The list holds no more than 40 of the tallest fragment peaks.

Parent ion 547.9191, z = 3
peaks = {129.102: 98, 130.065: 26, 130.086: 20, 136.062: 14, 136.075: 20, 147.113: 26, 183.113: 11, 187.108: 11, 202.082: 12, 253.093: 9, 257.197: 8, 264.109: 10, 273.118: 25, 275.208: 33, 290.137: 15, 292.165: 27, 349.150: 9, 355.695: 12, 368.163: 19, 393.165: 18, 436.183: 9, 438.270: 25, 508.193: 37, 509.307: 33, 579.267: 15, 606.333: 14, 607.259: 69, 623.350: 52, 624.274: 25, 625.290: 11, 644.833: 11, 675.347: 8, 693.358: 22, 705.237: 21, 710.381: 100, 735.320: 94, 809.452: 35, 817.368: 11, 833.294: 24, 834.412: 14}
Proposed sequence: S(+79.97)WHDVQVSNAYKK (high)
PTMs: phosphorylation on S1
Calculated monoisotopic mass: 1640.7348 Da
Bond coverage: 9 of 12
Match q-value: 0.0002
From protein: TPD52 like 2 (TPD52L2, A0A1D5QXB8)
Residues: 242-254
Residues whose order the peaks leave open: S1-W2, H3-V5
Peak assignments: 710.381 [y6], 129.102 [y1-H2O], 735.320 [b6-H3PO4], 607.259 [b5-H3PO4], 623.350 [y5], 508.193 [b4-H3PO4], 809.452 [y7], 509.307 [y4], 275.208 [y2], 292.165 [internal-YK], 147.113 [y1], 438.270 [y3], 273.118 [internal-SNA], 833.294 [b6], 693.358 [y6-NH3], 705.237 [b5], 130.086 [y1-NH3], 136.075 [Imm-Y], 368.163 [b6-H3PO4(2+)], 393.165 [b3-H3PO4], 355.695 [y6(2+)], 202.082 [internal-SN], 187.108 [internal-VS], 644.833 [y11(2+)], 349.150 [internal-NAY], 436.183 [internal-SNAY], 253.093 [internal-HD], 257.197 [y2-H2O]

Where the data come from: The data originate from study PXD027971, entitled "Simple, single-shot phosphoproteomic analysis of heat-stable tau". The study's record names Macaca mulatta and Rattus norvegicus. Sample conditions: material: dorsolateral prefrontal cortex; time: 25.3 years of age; age group: aged; extract: heat-stable fraction, TiO2 phosphopeptide enrichment. The digesting enzyme was trypsin. The peptides were measured on Q Exactive.